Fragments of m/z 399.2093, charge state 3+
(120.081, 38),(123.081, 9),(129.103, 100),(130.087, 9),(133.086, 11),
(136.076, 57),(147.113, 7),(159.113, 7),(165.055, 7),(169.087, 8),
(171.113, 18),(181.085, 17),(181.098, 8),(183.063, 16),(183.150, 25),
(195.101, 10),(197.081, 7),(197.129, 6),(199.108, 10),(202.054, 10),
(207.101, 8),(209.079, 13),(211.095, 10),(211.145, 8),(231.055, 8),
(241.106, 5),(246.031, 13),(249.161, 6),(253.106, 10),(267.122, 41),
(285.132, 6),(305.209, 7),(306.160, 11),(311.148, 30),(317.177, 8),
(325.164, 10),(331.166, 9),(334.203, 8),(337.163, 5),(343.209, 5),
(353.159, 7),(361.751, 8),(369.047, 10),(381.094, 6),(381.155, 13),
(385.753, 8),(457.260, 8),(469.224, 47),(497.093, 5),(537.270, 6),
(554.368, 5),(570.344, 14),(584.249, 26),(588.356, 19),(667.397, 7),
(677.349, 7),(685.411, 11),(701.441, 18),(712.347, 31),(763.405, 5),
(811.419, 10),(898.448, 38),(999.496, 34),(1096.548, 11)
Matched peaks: Imm-Y 136.08; b2 197.13; y3 469.22; y4 584.25; y5 712.35; y6 811.42; y7 898.45; y8 999.50; y9 1096.55
Potential peptides:
#1 VPTSVKDMRY - 99%
Elemental formula: C52H86N14O16S | Calculated mass: 1194.6067 Da | Precursor mass error: -0.5 ppm | Share of listed intensity explained: 27% | Bonds covered: 7 of 9 | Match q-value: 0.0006 | From protein: Structural maintenance of chromosomes flexible hinge domain-containing protein 1 (SMCHD1, A6NHR9) | Protein's organism: Homo sapiens | Precursor neutral mass: 1194.606 Da | Order not fixed by the main ion series: M8-Y10

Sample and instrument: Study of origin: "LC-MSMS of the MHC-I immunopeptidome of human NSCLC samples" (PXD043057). The sample comes from Homo sapiens. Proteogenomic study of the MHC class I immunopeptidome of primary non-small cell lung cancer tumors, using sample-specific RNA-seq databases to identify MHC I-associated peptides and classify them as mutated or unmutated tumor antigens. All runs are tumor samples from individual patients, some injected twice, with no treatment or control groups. Sample conditions: material: lung tumor tissue; clinical group: non-small cell lung carcinoma; extract: MHC class I immunoprecipitation (W6/32), eluted peptides. Protease treatment was omitted before the peptides were measured. Instrument = orbitrap.